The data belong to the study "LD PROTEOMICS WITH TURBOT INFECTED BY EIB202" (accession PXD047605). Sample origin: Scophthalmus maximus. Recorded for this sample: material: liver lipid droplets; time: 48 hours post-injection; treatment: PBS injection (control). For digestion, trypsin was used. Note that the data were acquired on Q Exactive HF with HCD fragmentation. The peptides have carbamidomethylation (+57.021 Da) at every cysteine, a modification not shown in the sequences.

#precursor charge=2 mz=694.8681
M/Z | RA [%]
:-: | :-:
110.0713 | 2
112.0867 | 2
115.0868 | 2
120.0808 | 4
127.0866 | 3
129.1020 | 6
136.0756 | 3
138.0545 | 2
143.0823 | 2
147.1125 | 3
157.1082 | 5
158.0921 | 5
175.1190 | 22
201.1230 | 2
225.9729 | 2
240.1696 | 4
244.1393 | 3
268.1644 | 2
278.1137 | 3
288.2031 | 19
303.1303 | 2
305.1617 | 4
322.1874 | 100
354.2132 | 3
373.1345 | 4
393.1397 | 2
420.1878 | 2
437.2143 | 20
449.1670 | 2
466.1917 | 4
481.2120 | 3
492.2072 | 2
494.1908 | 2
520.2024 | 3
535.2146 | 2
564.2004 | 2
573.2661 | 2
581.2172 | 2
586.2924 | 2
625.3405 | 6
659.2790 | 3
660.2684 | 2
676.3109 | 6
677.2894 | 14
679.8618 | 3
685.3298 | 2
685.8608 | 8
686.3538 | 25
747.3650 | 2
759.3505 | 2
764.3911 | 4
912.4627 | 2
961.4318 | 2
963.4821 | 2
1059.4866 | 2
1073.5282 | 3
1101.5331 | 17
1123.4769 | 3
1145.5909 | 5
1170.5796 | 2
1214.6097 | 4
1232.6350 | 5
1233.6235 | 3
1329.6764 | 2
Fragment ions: 175.1190 [y(1)]; 288.2031 [y(2)]; 764.3911 [y(6)]; 1145.5909 [y(10)]; 1232.6350 [y(11)]; 244.1393 [b(2)]; 625.3405 [b(6)]; 1101.5331 [b(10)]; 1214.6097 [b(11)]; 157.1082 [y(1)-H2O]; 158.0921 [y(1)-NH3]; 747.3650 [y(6)-NH3]; 1073.5282 [a(10)]; 685.8608 [precursor-H2O++]; 686.3538 [precursor-NH3++]; 112.0867 [Imm-R-NH3]; 136.0756 [Imm-Y]
Candidate: RSPQGVPYSELR
Chance of being right: 90%
Mods: none; Mass error: +0.6 ppm; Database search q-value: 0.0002; Species: Scophthalmus maximus; Precursor neutral mass: 1387.722 Da